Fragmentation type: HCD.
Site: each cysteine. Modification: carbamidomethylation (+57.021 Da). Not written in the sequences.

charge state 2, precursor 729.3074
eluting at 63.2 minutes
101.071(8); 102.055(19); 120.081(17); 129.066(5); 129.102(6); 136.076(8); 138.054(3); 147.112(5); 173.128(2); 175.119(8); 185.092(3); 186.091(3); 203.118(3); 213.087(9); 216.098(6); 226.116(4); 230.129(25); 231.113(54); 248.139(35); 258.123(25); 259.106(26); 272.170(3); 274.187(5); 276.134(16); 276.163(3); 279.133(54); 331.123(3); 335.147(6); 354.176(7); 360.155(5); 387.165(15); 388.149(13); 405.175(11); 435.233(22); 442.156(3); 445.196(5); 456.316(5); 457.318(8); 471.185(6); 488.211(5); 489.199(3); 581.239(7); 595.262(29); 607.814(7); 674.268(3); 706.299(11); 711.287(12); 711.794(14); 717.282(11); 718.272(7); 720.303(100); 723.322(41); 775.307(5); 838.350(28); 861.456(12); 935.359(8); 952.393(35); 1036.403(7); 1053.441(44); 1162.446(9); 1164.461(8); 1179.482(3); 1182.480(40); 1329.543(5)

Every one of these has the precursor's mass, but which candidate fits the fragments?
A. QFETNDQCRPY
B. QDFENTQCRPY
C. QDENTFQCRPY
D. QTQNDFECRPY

A, i.e. QFETNDQCRPY. Matched b and y ions per candidate: 12 for A, 6 for B, 6 for C and 5 for D.

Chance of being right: 0.99
Assigned peaks: 101.071 a1, 102.055 immonium E, 120.081 immonium F, 136.076 immonium Y, 216.098 internal TN, 248.139 a2, 258.123 b2-H2O, 259.106 b2-NH3, 276.134 b2, 279.133 y2, 331.123 internal TND, 387.165 b3-H2O, 388.149 b3-NH3, 405.175 b3, 435.233 y3, 445.196 internal QCR, 488.211 b4-H2O, 489.199 b4-NH3, 581.239 b9-H2O^2+, 595.262 y4, 706.299 y5-NH3, 717.282 b6-H2O, 718.272 b6-NH3, 720.303 parent-H2O^2+, 723.322 y5, 838.350 y6, 935.359 y7-NH3, 952.393 y7, 1036.403 y8-NH3, 1053.441 y8, 1162.446 b9-NH3, 1164.461 y9-H2O, 1179.482 b9, 1182.480 y9, 1329.543 y10